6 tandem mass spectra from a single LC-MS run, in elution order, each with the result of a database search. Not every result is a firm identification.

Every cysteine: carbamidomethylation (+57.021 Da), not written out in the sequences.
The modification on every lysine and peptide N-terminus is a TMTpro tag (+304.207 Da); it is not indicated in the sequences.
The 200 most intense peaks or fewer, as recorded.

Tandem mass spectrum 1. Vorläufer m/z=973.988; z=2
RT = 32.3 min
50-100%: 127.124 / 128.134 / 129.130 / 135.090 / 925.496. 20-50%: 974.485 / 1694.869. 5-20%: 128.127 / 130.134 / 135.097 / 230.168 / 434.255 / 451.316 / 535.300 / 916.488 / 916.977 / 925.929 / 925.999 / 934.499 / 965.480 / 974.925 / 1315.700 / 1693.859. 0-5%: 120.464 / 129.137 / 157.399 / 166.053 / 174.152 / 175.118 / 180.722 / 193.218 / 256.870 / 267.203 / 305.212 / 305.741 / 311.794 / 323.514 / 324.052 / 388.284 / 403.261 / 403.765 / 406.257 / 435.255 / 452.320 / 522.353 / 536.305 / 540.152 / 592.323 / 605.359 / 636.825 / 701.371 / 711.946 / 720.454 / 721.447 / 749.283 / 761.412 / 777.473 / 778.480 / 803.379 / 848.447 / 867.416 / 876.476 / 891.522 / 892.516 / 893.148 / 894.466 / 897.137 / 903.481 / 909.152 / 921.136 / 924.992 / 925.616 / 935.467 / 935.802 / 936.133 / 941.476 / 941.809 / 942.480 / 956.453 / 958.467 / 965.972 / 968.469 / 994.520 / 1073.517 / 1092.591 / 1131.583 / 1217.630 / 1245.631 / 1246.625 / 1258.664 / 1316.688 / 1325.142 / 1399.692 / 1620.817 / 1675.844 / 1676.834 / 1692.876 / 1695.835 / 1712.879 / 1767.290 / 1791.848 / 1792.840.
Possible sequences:
1) ETPS[+79.9663]QENGPTAK - secure, 98%
Calculated mass: 1945.9643 Da
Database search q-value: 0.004
Source protein: Protein phosphatase 1G (PPM1G, O15355)
Protein's organism: Homo sapiens
Fragment ions: 127.12: reporter, 128.13: reporter, 128.13: reporter, 129.13: reporter, 129.14: reporter, 130.13: reporter, 305.21: cleaved tag, 406.26: a1+, 434.26: b1+, 435.26: b1+ 13C, 451.32: y1+, 452.32: y1+ 13C, 522.35: y2+, 535.30: b2+, 536.31: b2+ 13C, 701.37: b4-H3PO4+, 720.45: y4+, 777.47: y5+, 778.48: y5+ 13C, 891.52: y6+, 924.99: precursor-H3PO4++, 958.47: b6-H3PO4+, 1131.58: y8-NH3+, 1217.63: y9-H3PO4+

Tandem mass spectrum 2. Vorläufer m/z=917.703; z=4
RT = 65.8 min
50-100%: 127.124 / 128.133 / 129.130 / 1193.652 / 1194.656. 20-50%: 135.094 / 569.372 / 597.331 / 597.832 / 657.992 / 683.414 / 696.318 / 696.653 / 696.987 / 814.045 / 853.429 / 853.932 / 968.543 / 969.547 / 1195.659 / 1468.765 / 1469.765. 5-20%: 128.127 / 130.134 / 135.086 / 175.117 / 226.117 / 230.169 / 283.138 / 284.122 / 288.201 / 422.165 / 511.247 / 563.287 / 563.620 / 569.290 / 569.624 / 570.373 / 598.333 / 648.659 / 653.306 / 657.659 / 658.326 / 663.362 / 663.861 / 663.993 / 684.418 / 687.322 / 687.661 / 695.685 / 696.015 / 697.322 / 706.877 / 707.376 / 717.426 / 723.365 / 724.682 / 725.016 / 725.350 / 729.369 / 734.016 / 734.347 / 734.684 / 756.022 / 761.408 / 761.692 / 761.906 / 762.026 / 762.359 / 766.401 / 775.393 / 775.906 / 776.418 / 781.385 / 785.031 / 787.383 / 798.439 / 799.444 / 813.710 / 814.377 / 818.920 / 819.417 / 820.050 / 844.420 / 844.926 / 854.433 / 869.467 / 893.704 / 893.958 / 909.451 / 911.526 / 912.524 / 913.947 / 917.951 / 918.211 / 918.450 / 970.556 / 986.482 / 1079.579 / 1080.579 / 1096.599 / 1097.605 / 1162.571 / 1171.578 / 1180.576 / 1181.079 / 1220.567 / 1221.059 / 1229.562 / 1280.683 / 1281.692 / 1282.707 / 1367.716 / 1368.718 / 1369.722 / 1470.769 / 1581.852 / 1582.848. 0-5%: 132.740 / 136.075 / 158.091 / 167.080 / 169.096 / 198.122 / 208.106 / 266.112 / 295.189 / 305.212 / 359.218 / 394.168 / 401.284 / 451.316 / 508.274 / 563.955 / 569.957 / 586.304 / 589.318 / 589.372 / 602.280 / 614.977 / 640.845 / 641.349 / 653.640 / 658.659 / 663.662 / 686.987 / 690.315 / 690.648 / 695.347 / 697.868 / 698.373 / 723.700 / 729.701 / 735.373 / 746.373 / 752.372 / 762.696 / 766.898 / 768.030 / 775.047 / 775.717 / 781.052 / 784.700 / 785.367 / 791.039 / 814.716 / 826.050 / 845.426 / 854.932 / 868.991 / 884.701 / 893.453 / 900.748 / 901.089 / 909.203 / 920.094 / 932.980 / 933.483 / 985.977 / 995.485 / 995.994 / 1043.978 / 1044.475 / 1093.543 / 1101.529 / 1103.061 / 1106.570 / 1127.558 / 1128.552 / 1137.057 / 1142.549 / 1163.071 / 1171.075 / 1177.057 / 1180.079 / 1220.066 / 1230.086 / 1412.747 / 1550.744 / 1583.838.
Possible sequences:
1) QRQPPGTQQSHSS[+79.9663]PGEITSSPQGLDNPALLR - probable, 95%
Calculated mass: 3666.8076 Da
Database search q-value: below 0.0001
Source protein: Protein DDI1 homolog 2 (DDI2, Q5TDH0)
Protein's organism: Homo sapiens
Fragment ions: 127.12: reporter, 128.13: reporter, 128.13: reporter, 129.13: reporter, 130.13: reporter, 158.09: y1-NH3+, 169.10: int PA, 175.12: y1+, 198.12: int QP-CO, 226.12: int QP, 266.11: int PGE-H2O, 283.14: int PQG, 284.12: int PGE, 288.20: y2+, 295.19: b2++, 305.21: cleaved tag, 359.22: b3++, 401.28: y3+, 511.25: int PQGLD, 569.37: y5+, 570.37: y5+ 13C, 589.37: b2+, 597.33: y11++, 597.83: y11++ 13C, 598.33: y11++ 13C2, 640.85: y12++, 641.35: y12++ 13C, 653.31: b15+++, 653.64: b15+++ 13C, 663.36: b9++, 663.86: b9++ 13C, 683.41: y6+, 684.42: y6+ 13C, 696.32: b16+++, 696.65: b16+++ 13C, 696.99: b16+++ 13C2, 697.32: b16+++ 13C3, 697.87: b10-H2O++, 698.37: b10-H2O++ 13C, 706.88: b10++, 707.38: b10++ 13C, 717.43: b3+, 734.02: b17+++, 734.35: b17+++ 13C, 734.68: b17+++ 13C2, 766.40: b11-H2O++, 766.90: b11-H2O++ 13C, 798.44: y7+, 799.44: y7+ 13C, 818.92: b12++, 819.42: b12++ 13C, 853.43: b13-H3PO4++, 853.93: b13-H3PO4++ 13C, 854.43: b13-H3PO4++ 13C2, 854.93: b13-H3PO4++ 13C3, 900.75: b22+++, 901.09: b22+++ 13C, 911.53: b5+, 912.52: b5+ 13C, 932.98: y18++, 933.48: y18++ 13C, 968.54: b6+, 969.55: b6+ 13C, 970.56: b6+ 13C2, 1043.98: b16++, 1044.48: b16++ 13C, 1079.58: y10-NH3+, 1080.58: y10-NH3+ 13C, 1096.60: y10+, 1097.61: y10+ 13C, 1193.65: y11+, 1194.66: y11+ 13C, 1195.66: y11+ 13C2, 1229.56: b20-NH3++, 1280.68: y12+, 1281.69: y12+ 13C, 1367.72: y13+, 1368.72: y13+ 13C, 1369.72: y13+ 13C2, 1412.75: b10+, 1468.77: y14+, 1469.77: y14+ 13C, 1470.77: y14+ 13C2, 1581.85: y15+, 1582.85: y15+ 13C, 1583.84: y15+ 13C2

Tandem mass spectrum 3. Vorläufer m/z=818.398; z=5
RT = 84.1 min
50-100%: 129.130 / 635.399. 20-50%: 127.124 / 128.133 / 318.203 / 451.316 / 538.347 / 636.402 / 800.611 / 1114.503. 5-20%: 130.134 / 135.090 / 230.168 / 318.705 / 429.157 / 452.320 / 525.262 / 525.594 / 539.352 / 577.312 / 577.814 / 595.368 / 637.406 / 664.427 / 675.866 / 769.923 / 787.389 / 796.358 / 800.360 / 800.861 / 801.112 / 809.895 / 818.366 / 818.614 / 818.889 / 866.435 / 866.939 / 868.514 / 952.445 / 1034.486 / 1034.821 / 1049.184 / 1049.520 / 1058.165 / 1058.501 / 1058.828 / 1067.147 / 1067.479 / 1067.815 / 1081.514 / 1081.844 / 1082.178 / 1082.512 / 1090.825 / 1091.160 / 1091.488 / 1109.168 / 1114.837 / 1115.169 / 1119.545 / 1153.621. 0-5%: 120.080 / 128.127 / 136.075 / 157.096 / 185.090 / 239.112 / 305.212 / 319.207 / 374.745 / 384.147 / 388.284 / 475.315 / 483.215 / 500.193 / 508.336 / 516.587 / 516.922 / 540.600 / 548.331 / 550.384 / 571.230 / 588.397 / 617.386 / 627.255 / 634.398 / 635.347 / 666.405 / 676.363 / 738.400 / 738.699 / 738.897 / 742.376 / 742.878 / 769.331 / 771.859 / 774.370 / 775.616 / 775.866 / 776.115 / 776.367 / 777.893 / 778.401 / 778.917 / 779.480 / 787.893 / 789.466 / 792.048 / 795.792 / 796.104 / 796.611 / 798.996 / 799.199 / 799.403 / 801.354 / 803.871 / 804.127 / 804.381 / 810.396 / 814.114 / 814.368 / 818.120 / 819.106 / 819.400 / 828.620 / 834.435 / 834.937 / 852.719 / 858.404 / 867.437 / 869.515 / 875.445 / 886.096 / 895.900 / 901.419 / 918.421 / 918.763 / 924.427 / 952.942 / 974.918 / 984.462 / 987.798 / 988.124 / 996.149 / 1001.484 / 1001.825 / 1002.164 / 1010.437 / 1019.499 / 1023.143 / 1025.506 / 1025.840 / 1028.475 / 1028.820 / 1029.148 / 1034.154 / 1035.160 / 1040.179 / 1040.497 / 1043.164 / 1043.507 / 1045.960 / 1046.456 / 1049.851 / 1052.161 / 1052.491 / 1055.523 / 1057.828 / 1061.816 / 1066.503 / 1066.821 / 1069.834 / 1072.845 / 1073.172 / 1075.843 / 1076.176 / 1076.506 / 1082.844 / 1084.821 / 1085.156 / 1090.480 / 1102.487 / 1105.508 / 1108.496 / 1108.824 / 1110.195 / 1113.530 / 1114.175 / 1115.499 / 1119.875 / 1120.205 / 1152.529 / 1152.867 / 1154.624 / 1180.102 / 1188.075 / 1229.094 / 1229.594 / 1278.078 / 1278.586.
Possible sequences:
1) GLLSNHTGS[+79.9663]PRS[+79.9663]PSTTYLHTPTPSEDAAIPSK - uncertain, 55%
2) GLLSNHT[+79.9663]GSPRS[+79.9663]PSTTYLHTPTPSEDAAIPSK - outside chance, 10%
Fragment ions for the leading candidate: 127.12: reporter, 128.13: reporter, 128.13: reporter, 129.13: reporter, 130.13: reporter, 136.08: imm. Y, 305.21: cleaved tag, 318.20: y3++, 318.71: y3++ 13C, 319.21: y3++ 13C2, 374.75: y4++, 429.16: int PSED, 451.32: y1+, 452.32: y1+ 13C, 475.32: b2+, 500.19: int PSEDA, 538.35: y2+, 539.35: y2+ 13C, 571.23: int PSEDAA, 577.31: b9-H3PO4++, 577.81: b9-H3PO4++ 13C, 588.40: b3+, 617.39: y3-H2O+, 627.26: int PTPSED, 635.40: y3+, 636.40: y3+ 13C, 637.41: y3+ 13C2, 787.39: b12-H3PO4++, 787.89: b12-H3PO4++ 13C, 789.47: b5+, 1028.48: b25+++, 1066.82: b26+++, 1067.15: b26+++ 13C, 1067.48: b26+++ 13C2, 1067.82: b26+++ 13C3, 1090.48: b27+++, 1102.49: b17-NH3++, 1114.18: b28+++, 1153.62: b9-H3PO4+, 1154.62: b9-H3PO4+ 13C, 1278.08: b20-NH3++, 1278.59: b20-NH3++ 13C

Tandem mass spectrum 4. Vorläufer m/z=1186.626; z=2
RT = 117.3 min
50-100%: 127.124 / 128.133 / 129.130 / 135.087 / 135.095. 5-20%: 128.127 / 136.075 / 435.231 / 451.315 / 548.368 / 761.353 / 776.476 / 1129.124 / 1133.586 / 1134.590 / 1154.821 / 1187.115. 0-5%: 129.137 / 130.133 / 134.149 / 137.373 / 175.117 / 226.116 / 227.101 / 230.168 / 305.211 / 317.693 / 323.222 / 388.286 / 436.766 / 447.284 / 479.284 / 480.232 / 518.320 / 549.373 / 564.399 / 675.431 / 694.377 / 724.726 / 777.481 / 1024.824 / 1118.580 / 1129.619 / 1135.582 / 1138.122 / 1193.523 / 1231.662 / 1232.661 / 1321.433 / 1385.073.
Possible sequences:
1) AAAGPLDMSLPST[+79.9663]PDIK - uncertain, 55%
2) AAAGPLDMSLPS[+79.9663]TPDIK - outside chance, 35%
Source protein: Cyclic AMP-dependent transcription factor ATF-7 (ATF7, P17544)
Protein's organism: Homo sapiens
Fragment ions for the leading candidate: 127.12: reporter, 128.13: reporter, 128.13: reporter, 129.13: reporter, 129.14: reporter, 130.13: reporter, 134.15: reporter, 226.12: int AGP, 305.21: cleaved tag, 447.28: b2+, 451.32: y1+, 518.32: b3+, 564.40: y2+, 776.48: y4+, 777.48: y4+ 13C, 1118.58: b9+, 1231.66: b10+, 1232.66: b10+ 13C

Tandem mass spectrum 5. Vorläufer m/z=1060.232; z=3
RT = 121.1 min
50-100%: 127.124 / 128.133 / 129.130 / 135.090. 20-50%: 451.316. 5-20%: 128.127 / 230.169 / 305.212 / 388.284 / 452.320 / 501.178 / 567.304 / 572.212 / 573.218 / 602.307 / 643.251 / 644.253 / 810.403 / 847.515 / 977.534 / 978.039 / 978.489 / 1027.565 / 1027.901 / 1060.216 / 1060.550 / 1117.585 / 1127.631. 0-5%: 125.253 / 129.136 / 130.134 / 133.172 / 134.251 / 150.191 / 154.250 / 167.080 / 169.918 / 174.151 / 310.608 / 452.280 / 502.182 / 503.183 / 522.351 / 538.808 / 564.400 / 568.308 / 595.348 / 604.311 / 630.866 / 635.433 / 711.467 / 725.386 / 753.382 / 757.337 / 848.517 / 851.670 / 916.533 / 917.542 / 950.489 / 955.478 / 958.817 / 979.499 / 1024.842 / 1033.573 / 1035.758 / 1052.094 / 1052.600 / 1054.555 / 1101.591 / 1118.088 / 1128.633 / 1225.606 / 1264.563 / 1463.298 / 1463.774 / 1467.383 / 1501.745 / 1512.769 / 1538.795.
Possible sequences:
1) FDWGPAPPTTFKPNS[+79.9663]PDLAK - secure, 99%
Calculated mass: 3177.6722 Da
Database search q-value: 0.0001
Fragment ions: 127.12: reporter, 128.13: reporter, 128.13: reporter, 129.13: reporter, 129.14: reporter, 130.13: reporter, 305.21: cleaved tag, 451.32: y1+, 452.28: b1+, 452.32: y1+ 13C, 522.35: y2+, 567.30: b2+, 568.31: b2+ 13C, 635.43: y3+, 725.39: a3+, 753.38: b3+, 810.40: b4+, 847.52: y5+, 848.52: y5+ 13C, 916.53: y6-H3PO4+, 917.54: y6-H3PO4+ 13C, 977.53: b12++, 978.04: b12++ 13C, 978.49: b6+, 979.50: b6+ 13C, 1027.57: precursor-H3PO4+++, 1027.90: precursor-H3PO4+++ 13C, 1052.09: y14-H3PO4++, 1052.60: y14-H3PO4++ 13C, 1054.56: precursor-NH3+++, 1060.22: precursor+++, 1060.55: precursor+++ 13C, 1117.59: b15-H3PO4++, 1118.09: b15-H3PO4++ 13C, 1127.63: y8-H3PO4+, 1128.63: y8-H3PO4+ 13C, 1225.61: y8+

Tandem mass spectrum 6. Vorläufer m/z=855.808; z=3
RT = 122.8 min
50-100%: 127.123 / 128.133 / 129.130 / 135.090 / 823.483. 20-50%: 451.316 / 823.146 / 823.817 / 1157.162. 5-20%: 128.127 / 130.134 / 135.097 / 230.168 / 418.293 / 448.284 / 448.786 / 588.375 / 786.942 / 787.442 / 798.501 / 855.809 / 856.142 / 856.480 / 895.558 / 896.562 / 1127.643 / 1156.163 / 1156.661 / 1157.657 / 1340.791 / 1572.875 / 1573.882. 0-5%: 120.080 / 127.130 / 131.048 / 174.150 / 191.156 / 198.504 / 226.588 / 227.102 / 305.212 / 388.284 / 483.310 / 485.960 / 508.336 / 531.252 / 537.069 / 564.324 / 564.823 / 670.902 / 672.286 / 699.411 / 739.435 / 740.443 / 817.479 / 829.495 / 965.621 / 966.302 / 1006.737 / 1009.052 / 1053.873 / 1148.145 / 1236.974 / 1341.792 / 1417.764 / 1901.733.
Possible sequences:
1) LKDLFDYS[+79.9663]PPLHK - secure, 99%
Calculated mass: 2564.4225 Da
Fragment ions: 120.08: imm. F, 127.12: reporter, 127.13: reporter, 128.13: reporter, 128.13: reporter, 129.13: reporter, 130.13: reporter, 305.21: cleaved tag, 418.29: b1+, 448.28: y5++, 448.79: y5++ 13C, 451.32: y1+, 483.31: b3++, 564.32: y7-H3PO4++, 564.82: y7-H3PO4++ 13C, 588.38: y2+, 670.90: b6++, 786.94: b8-H3PO4++, 787.44: b8-H3PO4++ 13C, 798.50: y4+, 823.15: precursor-H3PO4+++, 855.81: precursor+++, 856.14: precursor+++ 13C, 856.48: precursor+++ 13C2, 895.56: y5+, 896.56: y5+ 13C, 965.62: b3+, 1009.05: b12-H3PO4++, 1127.64: y7-H3PO4+, 1340.79: b6+, 1341.79: b6+ 13C, 1572.88: b8-H3PO4+, 1573.88: b8-H3PO4+ 13C

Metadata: Species in the dataset: Homo sapiens and Bos taurus. Sample conditions: strain: Expi293; material: cell line tryptic peptides; treatment: pooled quench conditions; extract: phosphopeptide enriched (Zr IMAC); pooled channels: Tris, hydroxylamine, methylamine quench. Protease for the digest: trypsin. Tandem mass spectra were obtained on Orbitrap Ascend by means of HCD fragmentation.